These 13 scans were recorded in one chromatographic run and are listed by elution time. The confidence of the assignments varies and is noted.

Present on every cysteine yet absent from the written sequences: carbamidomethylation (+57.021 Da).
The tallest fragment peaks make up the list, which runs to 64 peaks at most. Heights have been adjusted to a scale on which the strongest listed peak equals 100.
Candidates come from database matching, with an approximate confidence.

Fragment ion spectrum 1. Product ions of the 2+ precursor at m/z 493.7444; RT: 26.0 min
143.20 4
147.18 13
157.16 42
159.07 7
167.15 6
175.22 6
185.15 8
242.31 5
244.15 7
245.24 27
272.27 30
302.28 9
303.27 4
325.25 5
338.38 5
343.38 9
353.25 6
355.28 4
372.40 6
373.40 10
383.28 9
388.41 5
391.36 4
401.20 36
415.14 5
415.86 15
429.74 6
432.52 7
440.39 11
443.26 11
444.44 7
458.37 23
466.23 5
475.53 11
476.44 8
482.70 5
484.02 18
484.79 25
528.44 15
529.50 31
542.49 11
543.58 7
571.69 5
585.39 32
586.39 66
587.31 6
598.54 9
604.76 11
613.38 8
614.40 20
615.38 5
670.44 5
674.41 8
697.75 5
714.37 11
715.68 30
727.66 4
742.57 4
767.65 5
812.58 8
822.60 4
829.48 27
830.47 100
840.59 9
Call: not identified
Precursor neutral mass: 985.474 Da

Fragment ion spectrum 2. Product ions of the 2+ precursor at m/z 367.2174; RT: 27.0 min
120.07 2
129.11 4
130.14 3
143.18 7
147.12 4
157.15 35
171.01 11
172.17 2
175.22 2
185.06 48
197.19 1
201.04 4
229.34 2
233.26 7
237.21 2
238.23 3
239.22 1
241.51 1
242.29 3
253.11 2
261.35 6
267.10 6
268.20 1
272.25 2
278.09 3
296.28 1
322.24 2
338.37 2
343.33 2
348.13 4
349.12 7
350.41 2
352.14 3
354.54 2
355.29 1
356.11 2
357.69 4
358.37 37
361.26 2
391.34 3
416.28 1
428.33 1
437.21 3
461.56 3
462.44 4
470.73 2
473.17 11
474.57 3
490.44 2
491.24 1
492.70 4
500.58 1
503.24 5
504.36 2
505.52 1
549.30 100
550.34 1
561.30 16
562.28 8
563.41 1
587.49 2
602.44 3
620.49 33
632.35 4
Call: IASAIMK
Assignment confidence: very likely, 95%
Alternatives: none close
Monoisotopic mass: 732.4204 Da; Error: -0.2 ppm; Cleavages seen: 6 of 6; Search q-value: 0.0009; Protein match: Fumarate hydratase, mitochondrial (Fh, P97807); Protein positions: 113-119; Precursor neutral mass: 732.420 Da
Peak assignments:
  129.11 y1-H2O
  147.12 y1
  157.15 a2
  185.06 b2
  272.25 b3
  278.09 y2
  358.37 parent-H2O++
  391.34 y3
  549.30 y5
  550.34 y5 13C
  620.49 y6

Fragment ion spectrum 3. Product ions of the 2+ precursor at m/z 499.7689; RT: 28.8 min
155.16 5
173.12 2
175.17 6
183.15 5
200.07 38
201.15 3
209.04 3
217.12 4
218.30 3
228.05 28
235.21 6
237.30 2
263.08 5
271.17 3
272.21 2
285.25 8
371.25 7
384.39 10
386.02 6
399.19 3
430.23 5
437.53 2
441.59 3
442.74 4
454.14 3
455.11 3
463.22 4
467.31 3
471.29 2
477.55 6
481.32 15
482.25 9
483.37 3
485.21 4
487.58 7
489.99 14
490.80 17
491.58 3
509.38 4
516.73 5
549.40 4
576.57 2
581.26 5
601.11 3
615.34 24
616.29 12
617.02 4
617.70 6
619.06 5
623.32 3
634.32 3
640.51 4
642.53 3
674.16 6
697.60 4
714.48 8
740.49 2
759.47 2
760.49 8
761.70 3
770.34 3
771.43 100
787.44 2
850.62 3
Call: NIGVDNPAAK
Assignment confidence: very likely, 85%
Alternatives: none close
Monoisotopic mass: 997.5193 Da; Error: +4.0 ppm; Cleavages seen: 3 of 9; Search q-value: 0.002; Protein match: T-complex protein 1 subunit beta (Cct2, P80314); Protein positions: 73-82; Precursor neutral mass: 997.523 Da
Peak assignments:
  200.07 a2
  228.05 b2
  271.17 y3-H2O
  285.25 b3
  384.39 b4
  481.32 b5-H2O
  490.80 parent-H2O++
  615.34 y6
  616.29 y6 13C
  714.48 y7
  771.43 y8

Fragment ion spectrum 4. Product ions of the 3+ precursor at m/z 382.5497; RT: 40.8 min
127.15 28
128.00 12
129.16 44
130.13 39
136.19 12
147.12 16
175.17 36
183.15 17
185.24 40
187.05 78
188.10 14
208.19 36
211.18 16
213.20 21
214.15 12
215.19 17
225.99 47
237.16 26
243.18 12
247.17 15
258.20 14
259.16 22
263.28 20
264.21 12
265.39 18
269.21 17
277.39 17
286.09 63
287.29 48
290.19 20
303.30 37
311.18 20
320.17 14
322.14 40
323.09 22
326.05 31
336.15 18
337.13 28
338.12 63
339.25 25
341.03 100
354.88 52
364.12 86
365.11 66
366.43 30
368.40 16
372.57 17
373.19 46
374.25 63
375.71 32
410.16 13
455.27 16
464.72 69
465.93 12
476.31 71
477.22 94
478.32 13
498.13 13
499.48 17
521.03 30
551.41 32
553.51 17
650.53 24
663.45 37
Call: no confident match
Precursor neutral mass: 1144.627 Da

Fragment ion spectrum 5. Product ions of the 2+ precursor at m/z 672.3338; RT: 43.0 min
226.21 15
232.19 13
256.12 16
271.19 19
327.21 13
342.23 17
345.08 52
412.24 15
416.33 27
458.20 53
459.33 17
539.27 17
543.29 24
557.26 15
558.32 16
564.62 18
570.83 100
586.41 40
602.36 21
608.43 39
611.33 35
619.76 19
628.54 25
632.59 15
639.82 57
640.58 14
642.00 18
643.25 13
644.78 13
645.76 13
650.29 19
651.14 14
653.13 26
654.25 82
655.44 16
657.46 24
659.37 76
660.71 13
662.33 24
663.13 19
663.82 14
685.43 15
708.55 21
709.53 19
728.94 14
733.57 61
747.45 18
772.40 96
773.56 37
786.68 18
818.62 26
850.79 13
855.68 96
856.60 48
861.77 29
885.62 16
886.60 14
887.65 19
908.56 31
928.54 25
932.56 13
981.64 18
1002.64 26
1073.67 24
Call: not identified
Precursor neutral mass: 1342.653 Da

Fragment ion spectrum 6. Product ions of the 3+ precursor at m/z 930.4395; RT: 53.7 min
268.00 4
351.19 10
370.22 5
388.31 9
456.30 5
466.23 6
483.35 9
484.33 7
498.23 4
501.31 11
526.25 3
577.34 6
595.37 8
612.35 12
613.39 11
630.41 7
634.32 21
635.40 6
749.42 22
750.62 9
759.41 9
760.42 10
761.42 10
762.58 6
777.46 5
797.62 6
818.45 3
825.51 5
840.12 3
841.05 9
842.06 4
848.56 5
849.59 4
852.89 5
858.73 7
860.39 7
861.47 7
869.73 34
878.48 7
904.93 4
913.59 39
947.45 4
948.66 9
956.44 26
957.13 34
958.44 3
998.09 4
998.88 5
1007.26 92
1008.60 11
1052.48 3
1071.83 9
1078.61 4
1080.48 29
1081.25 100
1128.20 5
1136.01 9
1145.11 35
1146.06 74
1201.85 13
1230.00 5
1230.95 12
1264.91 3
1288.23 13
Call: no reliable match
Precursor neutral mass: 2788.297 Da

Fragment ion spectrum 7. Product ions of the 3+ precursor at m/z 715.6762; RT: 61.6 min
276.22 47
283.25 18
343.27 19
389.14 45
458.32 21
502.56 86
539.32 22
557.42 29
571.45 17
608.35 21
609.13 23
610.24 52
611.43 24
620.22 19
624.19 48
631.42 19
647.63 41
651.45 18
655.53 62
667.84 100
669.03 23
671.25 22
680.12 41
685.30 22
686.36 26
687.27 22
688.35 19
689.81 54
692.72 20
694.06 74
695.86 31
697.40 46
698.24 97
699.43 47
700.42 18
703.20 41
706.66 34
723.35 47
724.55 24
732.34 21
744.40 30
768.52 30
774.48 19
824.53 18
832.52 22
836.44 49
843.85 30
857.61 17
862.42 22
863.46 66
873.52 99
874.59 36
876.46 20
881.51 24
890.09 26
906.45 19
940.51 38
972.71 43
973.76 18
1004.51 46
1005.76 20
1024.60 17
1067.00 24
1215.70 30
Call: GSPAFLHSPSCPAIISCSEK
Assignment confidence: very likely, 90%
Alternatives: none close
Monoisotopic mass: 2144.0031 Da; Error: +1.7 ppm; Cleavages seen: 8 of 19; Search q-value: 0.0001; Protein match: Myosin light chain kinase 2, skeletal/cardiac muscle (Mylk2, Q8VCR8); Protein positions: 160-179; Precursor neutral mass: 2144.007 Da
Peak assignments:
  276.22 y2
  571.45 b11++
  610.24 y5
  611.43 y5 13C
  620.22 b12++
  655.53 b13++
  667.84 y18+++
  723.35 y6
  768.52 b15++
  836.44 y7
  843.85 y15++
  876.46 b9-H2O
  1004.51 y9

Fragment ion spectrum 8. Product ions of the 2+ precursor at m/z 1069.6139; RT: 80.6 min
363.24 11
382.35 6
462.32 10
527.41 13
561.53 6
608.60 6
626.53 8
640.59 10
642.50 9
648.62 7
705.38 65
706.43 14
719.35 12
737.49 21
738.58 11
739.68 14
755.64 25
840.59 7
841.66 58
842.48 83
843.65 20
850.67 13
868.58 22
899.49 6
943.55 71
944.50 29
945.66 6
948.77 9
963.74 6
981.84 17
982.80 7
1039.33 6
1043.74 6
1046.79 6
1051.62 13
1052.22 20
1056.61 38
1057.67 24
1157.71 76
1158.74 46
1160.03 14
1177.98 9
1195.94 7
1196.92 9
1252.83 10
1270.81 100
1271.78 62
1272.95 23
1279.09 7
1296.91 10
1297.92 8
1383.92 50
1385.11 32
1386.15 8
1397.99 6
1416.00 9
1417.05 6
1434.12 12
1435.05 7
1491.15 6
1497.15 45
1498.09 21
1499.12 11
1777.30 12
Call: ELVDGKLILTLTHGSVVSTR
Assignment confidence: near certain, 99%
Alternatives: none close
Monoisotopic mass: 2137.2107 Da; Error: +1.2 ppm; Cleavages seen: 14 of 19; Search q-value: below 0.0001; Protein match: Fatty acid-binding protein, heart (Fabp3, P11404); Protein positions: 108-127; Precursor neutral mass: 2137.213 Da
Peak assignments:
  363.24 y3
  462.32 y4
  561.53 y5
  642.50 b6
  648.62 y6
  705.38 y7
  706.43 y7 13C
  737.49 b7-H2O
  755.64 b7
  840.59 a8
  841.66 y16++
  842.48 y8
  843.65 y8 13C
  850.67 b8-H2O
  868.58 b8
  943.55 y9
  944.50 y9 13C
  948.77 y18++
  963.74 b9-H2O
  981.84 b9
  982.80 b9 13C
  1056.61 y10
  1057.67 y10 13C
  1157.71 y11
  1158.74 y11 13C
  1195.94 b11
  1252.83 y12-H2O
  1270.81 y12
  1271.78 y12 13C
  1296.91 b12
  1297.92 b12 13C
  1383.92 y13
  1385.11 y13 13C
  1416.00 b13-H2O
  1417.05 b13-H2O 13C
  1497.15 y14
  1498.09 y14 13C

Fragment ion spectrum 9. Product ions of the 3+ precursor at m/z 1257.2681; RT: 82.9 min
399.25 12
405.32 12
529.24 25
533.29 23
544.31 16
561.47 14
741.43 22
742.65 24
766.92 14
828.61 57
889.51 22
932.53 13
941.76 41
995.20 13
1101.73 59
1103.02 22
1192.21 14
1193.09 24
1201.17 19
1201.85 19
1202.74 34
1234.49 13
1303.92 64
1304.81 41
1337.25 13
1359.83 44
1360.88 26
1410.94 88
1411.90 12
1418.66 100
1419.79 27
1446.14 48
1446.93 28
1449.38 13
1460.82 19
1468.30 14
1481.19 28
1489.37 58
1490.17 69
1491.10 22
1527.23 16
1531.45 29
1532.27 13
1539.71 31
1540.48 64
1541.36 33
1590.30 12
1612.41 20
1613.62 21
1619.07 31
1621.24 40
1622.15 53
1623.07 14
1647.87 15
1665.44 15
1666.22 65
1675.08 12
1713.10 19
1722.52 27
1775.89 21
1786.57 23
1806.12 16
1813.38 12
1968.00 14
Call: AQELSYTSATTTDQHGLAEFSIDTTCISGSSLHIK
Assignment confidence: very likely, 90%
Alternatives: none close
Monoisotopic mass: 3768.7789 Da; Error: +1.0 ppm; Cleavages seen: 14 of 34; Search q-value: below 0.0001; Protein match: Murinoglobulin-1 (Mug1, P28665); Protein positions: 378-412; Precursor neutral mass: 3768.782 Da
Peak assignments:
  529.24 b5
  741.43 y7
  828.61 y8
  941.76 y9
  1101.73 y10
  1192.21 y22-H2O++
  1201.17 y22++
  1202.74 y11
  1234.49 b23++
  1303.92 y12
  1304.81 y12 13C
  1359.83 y25++
  1418.66 y13
  1419.79 y13 13C
  1446.14 y27++
  1489.37 y28++
  1539.71 y29++
  1612.41 y30-H2O++
  1619.07 y15
  1621.24 y30++

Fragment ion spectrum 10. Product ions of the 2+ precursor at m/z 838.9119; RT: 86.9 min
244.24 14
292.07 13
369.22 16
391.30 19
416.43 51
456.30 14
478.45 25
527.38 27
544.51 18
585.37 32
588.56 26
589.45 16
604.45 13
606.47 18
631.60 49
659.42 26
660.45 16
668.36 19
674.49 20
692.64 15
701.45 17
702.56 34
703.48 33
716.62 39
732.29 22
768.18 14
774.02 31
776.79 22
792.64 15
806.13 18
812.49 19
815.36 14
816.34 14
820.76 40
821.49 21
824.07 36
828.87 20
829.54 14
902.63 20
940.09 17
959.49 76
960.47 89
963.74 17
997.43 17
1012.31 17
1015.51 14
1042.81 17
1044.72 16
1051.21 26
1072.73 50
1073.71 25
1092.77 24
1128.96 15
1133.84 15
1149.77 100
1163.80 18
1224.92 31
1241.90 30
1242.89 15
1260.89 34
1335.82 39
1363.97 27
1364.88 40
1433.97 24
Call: ELVWGEDLEQSFPK
Assignment confidence: near certain, 99%
Alternatives: none close
Monoisotopic mass: 1675.8094 Da; Error: -0.1 ppm; Cleavages seen: 9 of 13; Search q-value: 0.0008; Protein match: Protein-lysine methyltransferase METTL21C (Mettl21c, Q8BLU2); Protein positions: 153-166; Precursor neutral mass: 1675.809 Da
Peak assignments:
  244.24 y2
  391.30 y3
  478.45 y4
  585.37 b5
  588.56 y5-H2O
  606.47 y5
  829.54 b7
  963.74 y8
  1092.77 y9
  1149.77 y10
  1335.82 y11
  1433.97 b12

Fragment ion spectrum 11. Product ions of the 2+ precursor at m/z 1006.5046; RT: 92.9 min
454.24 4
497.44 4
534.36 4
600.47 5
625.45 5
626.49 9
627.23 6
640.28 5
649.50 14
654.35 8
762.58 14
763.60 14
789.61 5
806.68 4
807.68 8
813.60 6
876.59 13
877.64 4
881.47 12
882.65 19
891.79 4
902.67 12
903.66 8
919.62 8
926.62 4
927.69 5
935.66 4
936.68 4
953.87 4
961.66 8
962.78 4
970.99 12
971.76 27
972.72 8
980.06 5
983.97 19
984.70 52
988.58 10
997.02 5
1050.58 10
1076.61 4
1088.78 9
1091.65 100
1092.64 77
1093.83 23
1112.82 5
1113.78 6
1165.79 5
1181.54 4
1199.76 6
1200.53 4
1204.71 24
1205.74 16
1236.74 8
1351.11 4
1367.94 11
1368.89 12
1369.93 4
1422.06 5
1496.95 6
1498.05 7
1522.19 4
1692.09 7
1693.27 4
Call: unidentified
Precursor neutral mass: 2010.995 Da

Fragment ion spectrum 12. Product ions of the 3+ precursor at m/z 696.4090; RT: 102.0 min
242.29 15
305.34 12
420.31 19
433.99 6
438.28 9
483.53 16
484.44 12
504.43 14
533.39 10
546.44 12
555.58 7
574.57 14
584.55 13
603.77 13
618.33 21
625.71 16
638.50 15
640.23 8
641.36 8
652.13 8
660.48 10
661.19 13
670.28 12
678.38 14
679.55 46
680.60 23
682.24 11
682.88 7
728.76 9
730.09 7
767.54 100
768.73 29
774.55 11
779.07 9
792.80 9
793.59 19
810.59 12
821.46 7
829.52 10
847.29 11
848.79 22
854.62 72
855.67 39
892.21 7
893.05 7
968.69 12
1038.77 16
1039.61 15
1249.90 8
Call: KKLLPVLQEALSAYLDSAK
Assignment confidence: near certain, 99%
Alternatives: none close
Monoisotopic mass: 2086.2038 Da; Error: +0.7 ppm; Cleavages seen: 10 of 18; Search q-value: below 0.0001; Protein match: Exopolyphosphatase PRUNE1 (Prune1, Q8BIW1); Protein positions: 349-367; Precursor neutral mass: 2086.205 Da
Peak assignments:
  242.29 b4++
  305.34 y3
  420.31 y4
  483.53 b4
  533.39 y5
  584.55 y11++
  652.13 b12-H2O++
  661.19 b12++
  679.55 b6
  680.60 b6 13C
  767.54 y7
  768.73 y7 13C
  792.80 b7
  854.62 y8
  855.67 y8 13C
  892.21 b16++
  1038.77 y10

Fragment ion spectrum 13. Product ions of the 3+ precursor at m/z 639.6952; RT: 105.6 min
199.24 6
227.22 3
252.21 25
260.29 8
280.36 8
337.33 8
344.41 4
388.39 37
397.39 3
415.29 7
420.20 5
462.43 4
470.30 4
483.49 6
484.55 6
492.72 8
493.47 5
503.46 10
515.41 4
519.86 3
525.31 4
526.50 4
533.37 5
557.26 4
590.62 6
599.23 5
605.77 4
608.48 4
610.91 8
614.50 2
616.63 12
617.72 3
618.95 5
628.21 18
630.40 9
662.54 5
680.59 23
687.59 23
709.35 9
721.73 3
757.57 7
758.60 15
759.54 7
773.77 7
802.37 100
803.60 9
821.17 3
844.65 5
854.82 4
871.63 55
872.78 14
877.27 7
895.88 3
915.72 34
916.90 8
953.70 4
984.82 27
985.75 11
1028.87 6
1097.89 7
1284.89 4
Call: no confident match
Precursor neutral mass: 1916.064 Da

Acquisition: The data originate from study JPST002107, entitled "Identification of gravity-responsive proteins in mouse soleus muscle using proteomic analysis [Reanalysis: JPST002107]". The biological source of the sample is Mus musculus. Conditions of this sample: strain: C57BL/6J; material: soleus muscle; treatment: spaceflight. The sample was digested using trypsin. Measurements were performed with LTQ Orbitrap Elite as the instrument. MS2 resolution: low (0.5 m/z tolerance).